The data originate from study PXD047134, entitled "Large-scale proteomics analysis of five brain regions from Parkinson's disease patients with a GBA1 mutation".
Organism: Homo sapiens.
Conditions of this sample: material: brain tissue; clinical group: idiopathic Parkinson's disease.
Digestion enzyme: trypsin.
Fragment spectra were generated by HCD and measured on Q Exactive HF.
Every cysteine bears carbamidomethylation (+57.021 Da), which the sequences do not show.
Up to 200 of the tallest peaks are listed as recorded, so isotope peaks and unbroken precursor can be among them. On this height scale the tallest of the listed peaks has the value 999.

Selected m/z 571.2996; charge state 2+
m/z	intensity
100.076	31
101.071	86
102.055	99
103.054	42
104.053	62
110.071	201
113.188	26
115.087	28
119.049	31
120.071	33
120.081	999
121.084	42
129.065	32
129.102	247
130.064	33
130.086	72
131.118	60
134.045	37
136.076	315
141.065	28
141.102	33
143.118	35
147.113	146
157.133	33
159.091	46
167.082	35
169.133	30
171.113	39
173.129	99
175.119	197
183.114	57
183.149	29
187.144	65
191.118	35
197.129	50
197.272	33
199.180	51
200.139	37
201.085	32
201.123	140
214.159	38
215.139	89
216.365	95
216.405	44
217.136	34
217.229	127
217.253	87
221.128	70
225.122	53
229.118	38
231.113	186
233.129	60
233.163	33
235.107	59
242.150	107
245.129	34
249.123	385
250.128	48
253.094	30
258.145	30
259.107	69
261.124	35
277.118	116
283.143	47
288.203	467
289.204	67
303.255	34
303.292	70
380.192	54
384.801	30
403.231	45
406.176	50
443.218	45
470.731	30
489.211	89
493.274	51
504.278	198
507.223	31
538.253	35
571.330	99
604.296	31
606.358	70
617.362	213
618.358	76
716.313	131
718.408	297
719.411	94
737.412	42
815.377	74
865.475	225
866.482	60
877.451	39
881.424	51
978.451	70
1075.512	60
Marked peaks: 102.055 [a1], 120.081 [F immonium], 121.084 [F immonium 13C], 175.119 [y1], 187.144 [internal TL-CO], 197.129 [internal TL-H2O], 201.123 [internal DL-CO], 215.139 [internal TL], 229.118 [internal DL], 249.123 [a2], 250.128 [a2 13C], 259.107 [b2-H2O], 277.118 [b2], 288.203 [y2], 289.204 [y2 13C], 403.231 [y3], 406.176 [b3-H2O], 504.278 [y4], 507.223 [b4-H2O], 617.362 [y5], 718.408 [y6], 719.411 [y6 13C], 865.475 [y7], 866.482 [y7 13C]
Assignment: EFFTLTDLR
Confidence: 99%
Modified residues: none
Chemical formula: C53H80N12O16
Calculated monoisotopic mass: 1140.5815 Da
Precursor error: +2.7 ppm
Protein's organism: Homo sapiens
Order not shown by the fragments: E1-F2